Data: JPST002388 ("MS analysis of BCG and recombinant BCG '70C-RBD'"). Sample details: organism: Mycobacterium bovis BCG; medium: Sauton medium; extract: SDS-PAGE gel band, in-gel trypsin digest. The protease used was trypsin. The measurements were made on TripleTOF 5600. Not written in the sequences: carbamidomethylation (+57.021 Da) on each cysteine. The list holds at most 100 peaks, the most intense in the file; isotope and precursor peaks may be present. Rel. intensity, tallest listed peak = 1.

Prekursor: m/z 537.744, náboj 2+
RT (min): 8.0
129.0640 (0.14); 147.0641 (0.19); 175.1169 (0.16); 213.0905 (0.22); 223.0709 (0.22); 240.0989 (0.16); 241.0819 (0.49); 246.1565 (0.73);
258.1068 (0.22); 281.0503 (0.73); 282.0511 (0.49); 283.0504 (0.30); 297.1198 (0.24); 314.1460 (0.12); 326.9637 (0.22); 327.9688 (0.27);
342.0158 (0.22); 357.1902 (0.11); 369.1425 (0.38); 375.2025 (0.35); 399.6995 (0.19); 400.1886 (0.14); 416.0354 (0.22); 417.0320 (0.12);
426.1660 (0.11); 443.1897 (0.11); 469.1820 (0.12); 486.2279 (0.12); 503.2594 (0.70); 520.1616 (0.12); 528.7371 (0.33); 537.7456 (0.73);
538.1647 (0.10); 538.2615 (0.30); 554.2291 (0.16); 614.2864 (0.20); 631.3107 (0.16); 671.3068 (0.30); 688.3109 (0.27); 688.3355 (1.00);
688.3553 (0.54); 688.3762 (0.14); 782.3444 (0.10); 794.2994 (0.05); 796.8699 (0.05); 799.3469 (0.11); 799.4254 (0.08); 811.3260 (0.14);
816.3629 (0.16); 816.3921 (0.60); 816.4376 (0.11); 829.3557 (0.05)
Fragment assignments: 175.1169 (y1); 246.1565 (y2); 375.2025 (y3); 503.2594 (y4); 631.3107 (y5); 688.3355 (y6); 816.3921 (y7); 829.3557 (b7); 357.1902 (y3-H2O); 486.2279 (y4-NH3); 614.2864 (y5-NH3); 671.3068 (y6-NH3); 799.3469 (y7-NH3); 399.6995 (y7-H2O 2+); 400.1886 (y7-NH3 2+); 241.0819 (b2-H2O); 369.1425 (b3-H2O); 426.1660 (b4-H2O); 554.2291 (b5-H2O); 811.3260 (b7-H2O); 528.7371 (precursor-H2O 2+); 537.7456 (precursor 2+); 240.0989 (EQ-H2O internal); 258.1068 (EQ internal); 314.1460 (QGQ internal); 443.1897 (EQGQ internal)
Putative peptide: EEQGQQEAR - confident, 99%
Modifications: none | Theoretical neutral mass: 1073.4738 Da | Explained intensity: 58% | Bond coverage: 7 of 8 | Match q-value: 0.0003 | Stretches of unproven order: none